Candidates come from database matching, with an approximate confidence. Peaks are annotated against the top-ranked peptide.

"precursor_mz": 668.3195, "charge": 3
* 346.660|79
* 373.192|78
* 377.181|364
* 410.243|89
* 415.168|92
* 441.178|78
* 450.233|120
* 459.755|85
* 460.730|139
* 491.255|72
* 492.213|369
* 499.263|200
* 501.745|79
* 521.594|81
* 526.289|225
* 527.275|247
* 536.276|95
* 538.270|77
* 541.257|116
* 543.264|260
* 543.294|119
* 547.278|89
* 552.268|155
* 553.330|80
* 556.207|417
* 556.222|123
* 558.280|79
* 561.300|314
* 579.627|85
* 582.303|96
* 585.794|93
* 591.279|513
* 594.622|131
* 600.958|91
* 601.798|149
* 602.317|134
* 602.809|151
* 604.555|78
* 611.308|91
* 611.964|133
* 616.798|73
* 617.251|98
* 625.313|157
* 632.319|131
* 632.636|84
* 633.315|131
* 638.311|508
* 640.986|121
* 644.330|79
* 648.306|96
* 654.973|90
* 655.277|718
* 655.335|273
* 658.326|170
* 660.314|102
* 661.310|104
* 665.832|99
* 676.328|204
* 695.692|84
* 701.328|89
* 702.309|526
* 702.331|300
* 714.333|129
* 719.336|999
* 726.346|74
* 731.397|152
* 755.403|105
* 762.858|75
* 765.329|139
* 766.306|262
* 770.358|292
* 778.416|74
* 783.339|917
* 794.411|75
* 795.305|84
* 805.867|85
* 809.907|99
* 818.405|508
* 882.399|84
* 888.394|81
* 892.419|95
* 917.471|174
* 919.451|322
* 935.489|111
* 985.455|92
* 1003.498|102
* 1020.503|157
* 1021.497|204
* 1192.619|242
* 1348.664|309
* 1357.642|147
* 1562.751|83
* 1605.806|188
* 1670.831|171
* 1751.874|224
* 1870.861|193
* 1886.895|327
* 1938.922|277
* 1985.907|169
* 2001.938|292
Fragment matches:
441.178  y3
556.207  y4
655.277  y5
783.339  y6
882.399  y7
561.300  b5
676.328  b6
919.451  b8
1020.503  b9
1348.664  b12
1562.751  b14
377.181  y3-CH4SO
492.213  y4-CH4SO
591.279  y5-CH4SO
719.336  y6-CH4SO
765.329  y6-H2O
766.306  y6-NH3
818.405  y7-CH4SO
762.858  y13-NH3^2+
1605.806  y14-CH4SO
543.294  b5-H2O
658.326  b6-H2O
501.745  b9-H2O^2+
552.268  b10-H2O^2+
601.798  b11-H2O^2+
665.832  b12-H2O^2+
First choice: ADFKVDKDTTVQVDM(ox)M(ox)K, 99%
Modifications: oxidation on M15 and oxidation on M16
Chemical formula: C84H139N21O31S2
Bonds covered: 9 of 16
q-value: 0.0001
Stretches of unproven order: A1-V5, K7-D8, M15-K17

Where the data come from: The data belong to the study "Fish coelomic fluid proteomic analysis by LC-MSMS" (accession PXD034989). Digestion enzyme: trypsin. Acquired on timsTOF Pro.